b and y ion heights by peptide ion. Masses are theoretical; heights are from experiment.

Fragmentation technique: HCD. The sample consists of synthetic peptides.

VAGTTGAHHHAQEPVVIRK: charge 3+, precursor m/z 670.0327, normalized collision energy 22
<peaks>
[171.11]=0.20 "b2"
[329.18]=0.10 "b4"
[356.25]=0.14 "y6^2"
[520.32]=0.17 "y9^2"
[520.75]=0.22 "b11^2"
[584.78]=0.19 "b12^2"
[649.31]=0.81 "b13^2"
[657.38]=0.19 "y11^2"
[711.49]=0.44 "y6"
[725.90]=0.28 "y12^2"
[789.93]=0.39 "y14^2"
[840.46]=0.54 "y15^2"
[919.49]=1.00 "y17^2"
[955.01]=0.11 "y18^2"
</peaks>

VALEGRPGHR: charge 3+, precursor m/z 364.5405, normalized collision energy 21
<peaks>
[171.11]=0.13 "b2"
[175.12]=0.05 "y1"
[284.20]=0.01 "b3"
[340.19]=0.12 "y6^2"
[404.71]=0.19 "y7^2"
[461.25]=1.00 "y8^2"
[466.25]=0.03 "y4"
[496.77]=0.80 "y9^2"
</peaks>

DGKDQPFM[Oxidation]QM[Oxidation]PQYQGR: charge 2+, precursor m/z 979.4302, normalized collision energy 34
<peaks>
[175.12]=0.10 "y1"
[232.14]=0.27 "y2"
[301.15]=0.11 "b3"
[360.20]=0.20 "y3"
[416.18]=0.52 "b4"
[523.26]=0.21 "y4"
[544.24]=0.37 "b5"
[641.29]=0.04 "b6"
[651.32]=0.05 "y5"
[707.82]=0.05 "y11^2"
[748.37]=1.00 "y6"
[788.36]=0.05 "b7"
[895.41]=0.14 "y7"
[1023.47]=0.09 "y8"
</peaks>

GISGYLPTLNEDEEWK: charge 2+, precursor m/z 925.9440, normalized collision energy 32
<peaks>
[147.11]=0.04 "y1"
[171.11]=0.09 "b2"
[258.14]=0.06 "b3"
[315.17]=0.08 "b4"
[333.19]=0.12 "y2"
[462.23]=0.03 "y3"
[478.23]=0.28 "b5"
[591.28]=0.12 "y4"
[630.79]=0.13 "y10^2"
[687.33]=0.04 "y11^2"
[706.30]=0.08 "y5"
[835.35]=0.06 "y6"
[949.39]=0.14 "y7"
[1062.47]=0.10 "y8"
[1163.52]=0.08 "y9"
[1260.57]=1.00 "y10"
[1373.66]=0.15 "y11"
[1593.74]=0.01 "y13"
</peaks>

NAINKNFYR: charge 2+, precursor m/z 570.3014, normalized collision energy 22
<peaks>
[175.12]=0.14 "y1"
[186.09]=0.53 "b2"
[299.17]=0.54 "b3"
[338.18]=0.09 "y2"
[413.21]=0.09 "b4"
[421.22]=0.15 "y6^2"
[477.76]=0.91 "y7^2"
[485.25]=0.09 "y3"
[513.28]=0.37 "y8^2"
[599.29]=0.42 "y4"
[655.35]=0.02 "b6"
[727.39]=0.22 "y5"
[802.42]=0.04 "b7"
[841.43]=1.00 "y6"
[954.52]=0.26 "y7"
[965.48]=0.06 "b8"
</peaks>

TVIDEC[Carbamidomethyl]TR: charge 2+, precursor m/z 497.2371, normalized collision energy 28
<peaks>
[175.12]=0.01 "y1"
[201.12]=0.51 "b2"
[276.17]=0.01 "y2"
[283.12]=0.01 "y4^2"
[314.21]=0.02 "b3"
[340.64]=0.01 "y5^2"
[397.18]=0.11 "y6^2"
[429.23]=0.01 "b4"
[436.20]=0.04 "y3"
[446.71]=0.01 "y7^2"
[558.28]=0.01 "b5"
[565.24]=0.16 "y4"
[680.27]=0.40 "y5"
[793.35]=1.00 "y6"
[892.42]=0.01 "y7"
</peaks>

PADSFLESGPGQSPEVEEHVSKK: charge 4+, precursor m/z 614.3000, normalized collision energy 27
<peaks>
[147.11]=0.04 "y1"
[169.10]=0.02 "b2"
[275.21]=0.01 "y2"
[284.12]=0.17 "b3"
[299.69]=0.01 "y5^2"
[362.24]=0.05 "y3"
[371.16]=0.05 "b4"
[394.54]=0.01 "y10^3"
[423.55]=0.01 "y11^3"
[428.73]=0.02 "y7^2"
[461.31]=0.02 "y4"
[478.26]=0.02 "y8^2"
[517.60]=0.99 "y14^3"
[518.22]=0.26 "b5"
[536.61]=0.25 "y15^3"
[542.79]=0.01 "y9^2"
[565.62]=0.12 "y16^3"
[591.31]=0.23 "y10^2"
[598.37]=0.02 "y5"
[608.63]=0.04 "y17^3"
[631.31]=0.34 "b6"
[634.83]=0.26 "y11^2"
[698.86]=0.09 "y12^2"
[727.37]=0.24 "y13^2"
[760.35]=0.17 "b7"
[775.89]=1.00 "y14^2"
[804.40]=0.26 "y15^2"
[847.38]=0.03 "b8"
[847.92]=0.38 "y16^2"
[856.45]=0.03 "y7"
[904.40]=0.08 "b9"
[912.44]=0.07 "y17^2"
[1181.62]=0.07 "y10"
[1268.65]=0.03 "y11"
</peaks>

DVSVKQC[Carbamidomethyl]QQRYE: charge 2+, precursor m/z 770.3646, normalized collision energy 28
<peaks>
[148.06]=0.01 "y1"
[215.10]=0.29 "b2"
[302.13]=0.45 "b3"
[311.12]=0.05 "y2"
[401.20]=0.08 "b4"
[467.22]=0.15 "y3"
[506.22]=0.01 "y7^2"
[529.30]=0.02 "b5"
[570.27]=0.66 "y8^2"
[595.28]=0.14 "y4"
[615.31]=0.27 "b10^2"
[619.80]=0.35 "y9^2"
[657.36]=0.15 "b6"
[663.32]=1.00 "y10^2"
[696.84]=0.21 "b11^2"
[712.85]=0.56 "y11^2"
[723.34]=0.16 "y5"
[817.39]=0.03 "b7"
[883.37]=0.49 "y6"
[945.45]=0.02 "b8"
[1011.43]=0.80 "y7"
[1073.50]=0.03 "b9"
[1139.53]=0.54 "y8"
[1238.59]=0.08 "y9"
[1325.63]=0.09 "y10"
</peaks>

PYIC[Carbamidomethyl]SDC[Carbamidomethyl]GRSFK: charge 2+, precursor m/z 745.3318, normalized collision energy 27
<peaks>
[147.11]=0.13 "y1"
[261.12]=0.89 "b2"
[294.18]=0.08 "y2"
[374.21]=0.35 "b3"
[381.21]=0.09 "y3"
[534.24]=0.14 "b4"
[594.34]=0.08 "y5"
[615.27]=0.49 "y10^2"
[672.28]=0.10 "b11^2"
[696.81]=0.38 "y11^2"
[736.30]=1.00 "b6"
[754.37]=0.97 "y6"
[869.39]=0.25 "y7"
[956.43]=0.35 "y8"
[1116.46]=0.65 "y9"
[1229.54]=0.50 "y10"
[1392.60]=0.07 "y11"
</peaks>

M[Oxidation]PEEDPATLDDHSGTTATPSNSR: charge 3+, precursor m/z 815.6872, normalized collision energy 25
<peaks>
[175.12]=0.06 "y1"
[245.10]=0.22 "b2"
[374.14]=0.16 "b3"
[463.23]=0.03 "y4"
[503.18]=0.12 "b4"
[560.28]=0.49 "y5"
[608.29]=0.16 "y12^2"
[618.21]=0.31 "b5"
[661.33]=0.14 "y6"
[665.80]=0.19 "y13^2"
[684.27]=0.11 "b12^2"
[723.32]=0.18 "y14^2"
[727.79]=0.12 "b13^2"
[732.36]=0.13 "y7"
[779.86]=0.18 "y15^2"
[830.38]=0.21 "y16^2"
[833.41]=0.17 "y8"
[865.90]=0.05 "y17^2"
[892.87]=0.06 "b17^2"
[914.43]=1.00 "y18^2"
[943.39]=0.06 "b18^2"
[971.94]=0.30 "y19^2"
[991.48]=0.27 "y10"
[1036.46]=0.22 "y20^2"
[1078.51]=0.19 "y11"
[1100.98]=0.21 "y21^2"
[1149.51]=0.10 "y22^2"
[1230.48]=0.06 "b11"
</peaks>

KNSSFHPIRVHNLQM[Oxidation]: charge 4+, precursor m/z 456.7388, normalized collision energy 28
<peaks>
[166.05]=0.87 "y1"
[294.11]=0.03 "y2"
[351.17]=0.24 "b6^2"
[435.24]=0.19 "b11^3"
[473.25]=1.00 "b12^3"
[510.95]=0.86 "b13^3"
[553.63]=0.69 "b14^3"
[562.31]=0.06 "y9^2"
[564.28]=0.28 "b5"
[652.35]=0.12 "b11^2"
[701.34]=0.13 "b6"
[709.38]=0.29 "b12^2"
[765.92]=0.35 "b13^2"
</peaks>

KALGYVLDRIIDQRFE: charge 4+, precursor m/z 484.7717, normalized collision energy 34
<peaks>
[148.06]=0.03 "y1"
[200.14]=0.01 "b2"
[226.12]=0.01 "y3^2"
[267.16]=0.01 "b5^2"
[295.13]=0.02 "y2"
[313.22]=0.02 "b3"
[316.69]=0.01 "b6^2"
[347.66]=0.01 "y5^2"
[370.24]=0.11 "b4"
[435.57]=0.01 "y10^3"
[451.23]=0.02 "y3"
[508.80]=0.04 "b9^2"
[533.31]=0.45 "b5"
[538.80]=0.13 "y8^2"
[547.99]=0.01 "b14^3"
[565.34]=0.03 "b10^2"
[579.29]=0.32 "y4"
[596.31]=0.37 "y9^2"
[632.38]=0.10 "b6"
[652.85]=1.00 "y10^2"
[679.40]=0.01 "b12^2"
[694.32]=0.06 "y5"
[702.39]=0.12 "y11^2"
[783.92]=0.01 "y12^2"
[807.40]=0.02 "y6"
[920.48]=0.01 "y7"
</peaks>

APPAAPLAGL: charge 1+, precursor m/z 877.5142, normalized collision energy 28
<peaks>
[132.10]=0.02 "y1"
[169.10]=0.22 "b2"
[189.12]=0.02 "y2"
[260.16]=0.07 "y3"
[266.15]=0.20 "b3"
[337.19]=0.67 "b4"
[373.24]=0.04 "y4"
[408.22]=0.72 "b5"
[470.30]=1.00 "y5"
[505.28]=0.06 "b6"
[541.33]=0.15 "y6"
[618.36]=0.24 "b7"
[689.40]=0.27 "b8"
[709.42]=0.10 "y8"
[746.42]=0.06 "b9"
[806.48]=0.30 "y9"
</peaks>